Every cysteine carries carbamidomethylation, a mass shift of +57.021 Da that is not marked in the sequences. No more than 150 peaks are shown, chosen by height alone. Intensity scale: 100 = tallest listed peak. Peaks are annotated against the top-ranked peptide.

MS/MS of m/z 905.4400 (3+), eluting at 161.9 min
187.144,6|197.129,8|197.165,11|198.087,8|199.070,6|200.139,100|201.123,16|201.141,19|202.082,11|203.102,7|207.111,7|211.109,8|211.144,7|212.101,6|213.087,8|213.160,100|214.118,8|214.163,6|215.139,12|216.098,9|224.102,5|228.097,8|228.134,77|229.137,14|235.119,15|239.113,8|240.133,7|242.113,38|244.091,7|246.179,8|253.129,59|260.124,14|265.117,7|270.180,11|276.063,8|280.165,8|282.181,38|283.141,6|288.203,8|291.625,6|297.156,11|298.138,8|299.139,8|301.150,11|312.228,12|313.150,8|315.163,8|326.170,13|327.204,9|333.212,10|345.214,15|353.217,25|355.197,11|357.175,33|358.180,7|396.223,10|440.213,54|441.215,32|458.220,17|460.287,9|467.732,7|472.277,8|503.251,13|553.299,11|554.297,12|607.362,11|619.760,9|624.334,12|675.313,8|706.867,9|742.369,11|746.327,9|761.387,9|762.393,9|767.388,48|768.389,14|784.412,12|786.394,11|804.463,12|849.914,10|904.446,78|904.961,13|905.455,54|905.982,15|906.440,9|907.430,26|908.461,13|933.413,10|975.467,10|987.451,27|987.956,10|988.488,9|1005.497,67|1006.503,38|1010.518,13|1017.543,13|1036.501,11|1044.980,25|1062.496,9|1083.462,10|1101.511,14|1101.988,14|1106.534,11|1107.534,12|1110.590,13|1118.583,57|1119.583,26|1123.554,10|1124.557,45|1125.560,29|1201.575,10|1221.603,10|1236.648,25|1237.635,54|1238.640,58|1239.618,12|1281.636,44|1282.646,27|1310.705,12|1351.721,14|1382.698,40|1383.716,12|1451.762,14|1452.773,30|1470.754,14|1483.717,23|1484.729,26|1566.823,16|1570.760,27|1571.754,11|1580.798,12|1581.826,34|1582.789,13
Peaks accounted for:
213.160	b2+
214.163	b2+ 13C
283.141	VNS-H2O internal
288.203	y2+
301.150	VNS internal
312.228	b3+
327.204	LVN internal
460.287	y4+
503.251	y8++
607.362	y5+
742.369	y12++
767.388	y6+
768.389	y6+ 13C
849.914	y14++
907.430	y15++
987.451	y16++
987.956	y16++ 13C
1005.497	y8+
1006.503	y8+ 13C
1044.980	b18-H2O++
1118.583	y9+
1119.583	y9+ 13C
1281.636	y10+
1282.646	y10+ 13C
1382.698	y11+
1483.717	y12+
1484.729	y12+ 13C
1570.760	y13+
1571.754	y13+ 13C
Likeliest peptide: VLVNSLNCDQSTTYLTHCFATLR at M+1 - likely, 65%; else VLVNSLN(deam)CDQSTTYLTHCFATLR - unlikely, 20%; else VLVN(deam)SLNCDQSTTYLTHCFATLR - unlikely, 5%
Protein: Dedicator of cytokinesis protein 8 (DOCK8, Q8NF50)
Observed mass: 2713.298 Da (M+1 peak)

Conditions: Organism of origin: Homo sapiens. The digestion used trypsin. The spectra were recorded with HCD fragmentation.